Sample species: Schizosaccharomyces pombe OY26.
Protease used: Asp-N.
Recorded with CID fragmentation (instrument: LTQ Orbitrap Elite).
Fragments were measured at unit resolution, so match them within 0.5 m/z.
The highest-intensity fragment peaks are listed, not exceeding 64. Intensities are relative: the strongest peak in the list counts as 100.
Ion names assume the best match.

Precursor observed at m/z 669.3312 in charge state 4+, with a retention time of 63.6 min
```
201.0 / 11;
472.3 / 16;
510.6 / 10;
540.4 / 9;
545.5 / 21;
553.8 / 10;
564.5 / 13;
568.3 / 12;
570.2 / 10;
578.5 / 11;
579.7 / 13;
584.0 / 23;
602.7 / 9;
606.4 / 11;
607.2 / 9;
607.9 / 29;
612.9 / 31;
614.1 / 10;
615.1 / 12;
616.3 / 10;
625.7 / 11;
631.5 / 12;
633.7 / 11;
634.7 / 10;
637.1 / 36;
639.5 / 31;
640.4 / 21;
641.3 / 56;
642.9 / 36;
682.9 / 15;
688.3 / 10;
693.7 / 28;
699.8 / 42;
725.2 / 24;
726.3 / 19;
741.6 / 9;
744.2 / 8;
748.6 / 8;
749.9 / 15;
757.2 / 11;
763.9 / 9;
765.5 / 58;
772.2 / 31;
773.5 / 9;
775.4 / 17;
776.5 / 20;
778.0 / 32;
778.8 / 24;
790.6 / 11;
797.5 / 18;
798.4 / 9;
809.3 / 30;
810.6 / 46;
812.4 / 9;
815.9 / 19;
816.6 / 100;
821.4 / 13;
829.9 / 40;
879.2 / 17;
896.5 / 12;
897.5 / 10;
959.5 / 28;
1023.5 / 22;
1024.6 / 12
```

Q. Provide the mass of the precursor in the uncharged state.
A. Mass (neutral) 2673.296 Da, computed as (m/z − 1.00728) × 4.

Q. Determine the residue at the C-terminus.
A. Leucine or isoleucine, symbol L/I.

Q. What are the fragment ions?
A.
* 699.8 = y(12)++
* 829.9 = y(14)++ +EM
* 879.2 = y(15)++ +V
* 1023.5 = y(17)++ +KC(cam)
* 778.0 = y(20)+++ +SAK
* 639.5 = b(11)++
* 812.4 = y(7)-NH3
* 201.0 = a(2)
* 545.5 = y(4) or y(9)++
* 725.2 = b(13)++ or y(18)+++

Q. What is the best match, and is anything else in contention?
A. DIDSAKKC(cam)VEMNGHFIAGRPC(cam)RL
Confidence: very high, 98%
Other candidates: n/a